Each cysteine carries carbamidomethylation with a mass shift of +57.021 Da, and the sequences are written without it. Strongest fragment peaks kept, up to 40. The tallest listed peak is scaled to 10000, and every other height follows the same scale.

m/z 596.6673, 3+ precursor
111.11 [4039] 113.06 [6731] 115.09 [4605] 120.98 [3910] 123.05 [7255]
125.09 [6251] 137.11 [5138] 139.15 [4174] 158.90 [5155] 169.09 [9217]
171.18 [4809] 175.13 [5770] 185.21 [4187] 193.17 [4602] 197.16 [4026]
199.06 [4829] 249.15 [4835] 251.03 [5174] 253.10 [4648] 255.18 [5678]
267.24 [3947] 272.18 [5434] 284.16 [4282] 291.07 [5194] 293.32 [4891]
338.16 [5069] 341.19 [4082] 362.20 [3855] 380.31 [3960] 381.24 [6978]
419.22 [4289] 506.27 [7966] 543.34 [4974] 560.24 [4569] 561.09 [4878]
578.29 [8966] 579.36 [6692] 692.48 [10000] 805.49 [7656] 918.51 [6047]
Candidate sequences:
1. GMLTGPVTILLWSFPR | good, 90%
PTMs: none; Calculated monoisotopic mass: 1786.9804 Da; Error: -0.2 ppm; Share of listed intensity explained: 24%; Backbone bonds with an ion: 7 of 15; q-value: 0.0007
Ion assignments: 175.13 is y1; 272.18 is y2; 284.16 is b3-H2O; 419.22 is y3; 506.27 is y4; 692.48 is y5; 805.49 is y6; 918.51 is y7

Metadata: The sample was prepared from Buchnera aphidicola str. APS (Acyrthosiphon pisum). Tests a procedure to isolate flagellum basal body complexes from the membrane of the aphid endosymbiont Buchnera aphidicola. Samples were taken at five successive purification steps (lysate, pH 10, first spin, third spin, final pellet) and analysed by proteomics to follow the enrichment of flagellum-related proteins. Sample conditions: strain: APS (symbiont of Acyrthosiphon pisum); material: Buchnera cells isolated from pea aphids; host: Acyrthosiphon pisum line LSR1, 4th instar. Enzymatic digestion was performed using trypsin. Instrument = Orbitrap Fusion. Low-resolution MS/MS; allow 0.5 m/z on fragment masses.